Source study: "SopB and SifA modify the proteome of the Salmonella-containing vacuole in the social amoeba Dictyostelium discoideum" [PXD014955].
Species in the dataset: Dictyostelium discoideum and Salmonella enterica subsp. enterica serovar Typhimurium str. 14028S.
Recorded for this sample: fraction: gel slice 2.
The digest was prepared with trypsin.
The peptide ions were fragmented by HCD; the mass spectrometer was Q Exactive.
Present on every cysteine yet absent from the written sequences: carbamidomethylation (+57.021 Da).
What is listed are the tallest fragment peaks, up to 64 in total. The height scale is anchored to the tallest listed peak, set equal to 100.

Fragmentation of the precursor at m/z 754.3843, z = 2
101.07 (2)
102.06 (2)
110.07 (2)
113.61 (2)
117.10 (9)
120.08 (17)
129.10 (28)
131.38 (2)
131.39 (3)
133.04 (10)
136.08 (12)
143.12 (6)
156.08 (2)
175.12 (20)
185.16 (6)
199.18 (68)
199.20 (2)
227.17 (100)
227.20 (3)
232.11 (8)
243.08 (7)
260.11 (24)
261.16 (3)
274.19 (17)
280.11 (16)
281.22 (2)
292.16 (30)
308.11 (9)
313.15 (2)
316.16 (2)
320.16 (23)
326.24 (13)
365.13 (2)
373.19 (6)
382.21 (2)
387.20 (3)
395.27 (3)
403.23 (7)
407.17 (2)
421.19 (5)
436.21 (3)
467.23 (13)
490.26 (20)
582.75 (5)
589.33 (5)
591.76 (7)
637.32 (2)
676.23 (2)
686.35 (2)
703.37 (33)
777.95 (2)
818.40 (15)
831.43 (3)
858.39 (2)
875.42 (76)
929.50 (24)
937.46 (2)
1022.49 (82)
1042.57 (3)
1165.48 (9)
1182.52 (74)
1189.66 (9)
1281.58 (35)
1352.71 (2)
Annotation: [(227.17, "b2"), (1022.49, "y9"), (875.42, "y8"), (1182.52, "y10"), (199.18, "a2"), (1281.58, "y11"), (703.37, "y6"), (260.11, "internal-VC"), (490.26, "y4"), (175.12, "y1"), (120.08, "imm F"), (274.19, "y2"), (280.11, "internal-CF-CO"), (818.40, "y7"), (326.24, "b3"), (133.04, "imm C(cam)"), (308.11, "internal-CF"), (232.11, "internal-VC-CO"), (591.76, "y10²⁺"), (403.23, "y3"), (373.19, "internal-LVC"), (582.75, "y10-H2O²⁺"), (589.33, "y5"), (686.35, "y6-NH3"), (858.39, "y8-NH3"), (365.13, "internal-CFG"), (102.06, "imm E"), (407.17, "internal-VCF")]
Call: LLVCFGDNVSEVR - 0.99
Modifications: only the fixed ones
Formula: C65H106N18O21S
Theoretical neutral mass: 1506.7501 Da
Precursor error: +2.6 ppm
Matched intensity: 74%
Cleavages seen: 11 of 12
Taxon: Dictyostelium discoideum
Residues whose order the peaks leave open: none